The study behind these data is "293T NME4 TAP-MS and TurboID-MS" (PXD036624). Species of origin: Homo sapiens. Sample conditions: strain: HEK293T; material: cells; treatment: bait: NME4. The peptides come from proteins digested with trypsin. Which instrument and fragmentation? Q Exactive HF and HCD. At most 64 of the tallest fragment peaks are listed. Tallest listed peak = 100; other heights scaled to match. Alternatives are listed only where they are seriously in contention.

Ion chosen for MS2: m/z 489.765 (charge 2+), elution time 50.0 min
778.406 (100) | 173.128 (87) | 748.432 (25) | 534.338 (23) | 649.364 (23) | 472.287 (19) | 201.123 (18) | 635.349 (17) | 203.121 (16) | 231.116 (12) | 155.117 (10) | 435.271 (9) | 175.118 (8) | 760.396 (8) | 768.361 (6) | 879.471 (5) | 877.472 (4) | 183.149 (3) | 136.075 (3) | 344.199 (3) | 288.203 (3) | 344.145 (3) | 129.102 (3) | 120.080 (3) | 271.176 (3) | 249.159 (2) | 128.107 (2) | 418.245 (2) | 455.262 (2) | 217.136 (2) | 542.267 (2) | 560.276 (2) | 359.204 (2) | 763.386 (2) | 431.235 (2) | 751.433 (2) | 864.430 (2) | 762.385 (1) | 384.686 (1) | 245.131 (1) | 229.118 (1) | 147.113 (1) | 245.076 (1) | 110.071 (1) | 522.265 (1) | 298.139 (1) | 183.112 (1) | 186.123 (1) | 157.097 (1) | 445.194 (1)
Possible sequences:
- TVEDVFLR: 0.99
PTMs: none
Elemental formula: C44H71N11O14
Theoretical neutral mass: 977.5182 Da
Bond coverage: 7 of 7
Protein: Small ribosomal subunit protein uS3m (MRPS24, Q96EL2)
Taxon: Homo sapiens
Ion assignments:
m/z 120.080: imm. F
m/z 173.128: a2
m/z 175.118: y1
m/z 183.112: b2-H2O
m/z 201.123: b2
m/z 229.118: int. VE
m/z 245.076: int. ED
m/z 271.176: y2-NH3
m/z 288.203: y2
m/z 344.145: int. VED
m/z 418.245: y3-NH3
m/z 435.271: y3
m/z 445.194: b4
m/z 534.338: y4
m/z 649.364: y5
m/z 760.396: y6-H2O
m/z 778.406: y6
m/z 877.472: y7